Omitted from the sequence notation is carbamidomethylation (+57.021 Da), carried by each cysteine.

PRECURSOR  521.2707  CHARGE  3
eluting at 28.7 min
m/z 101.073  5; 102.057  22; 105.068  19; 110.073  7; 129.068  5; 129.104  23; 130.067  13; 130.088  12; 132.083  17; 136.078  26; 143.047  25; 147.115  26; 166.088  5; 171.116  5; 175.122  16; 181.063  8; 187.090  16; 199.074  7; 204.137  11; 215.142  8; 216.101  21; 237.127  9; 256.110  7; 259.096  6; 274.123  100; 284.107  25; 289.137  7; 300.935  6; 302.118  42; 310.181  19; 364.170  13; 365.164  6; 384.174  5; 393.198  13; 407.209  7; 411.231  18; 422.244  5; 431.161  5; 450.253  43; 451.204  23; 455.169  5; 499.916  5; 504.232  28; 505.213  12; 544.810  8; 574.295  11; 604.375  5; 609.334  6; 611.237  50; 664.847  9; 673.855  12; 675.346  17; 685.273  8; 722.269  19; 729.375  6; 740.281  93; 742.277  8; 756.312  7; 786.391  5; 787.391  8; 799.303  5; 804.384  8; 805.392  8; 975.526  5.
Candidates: {"SQEELDQQSKLEK": "probable"}
Explained intensity: 17%
Bond coverage: 6 of 12
From protein: Demethylmenaquinone methyltransferase (menG, A0A1D2JWW0)
Observed mass: 1560.790 Da
Order not shown by the fragments: S1-Q2, D6-Q8, S9-E12
Peak annotations:
147.115,y1
604.375,y5
975.526,y8
544.810,y9++
609.334,y10++
673.855,y11++
216.101,b2
129.104,y1-H2O
130.088,y1-NH3
664.847,y11-H2O++
729.375,y12-NH3++
199.074,b2-NH3
685.273,b6-NH3
101.073,Imm-Q
102.057,Imm-E
Probable co-eluting peptide: DWECSCGK (2+), giving y2 204.137, b2 302.118, y3 364.170, b3 431.161, y4 451.204, y5 611.237, y6 740.281

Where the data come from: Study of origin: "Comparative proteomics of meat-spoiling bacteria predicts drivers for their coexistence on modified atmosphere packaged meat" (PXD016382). Sample details: material: bacterial cells; medium: meat simulation medium; time: exponential growth phase. Digested with trypsin. The instrument was Q Exactive HF-X, and the fragmentation method was HCD.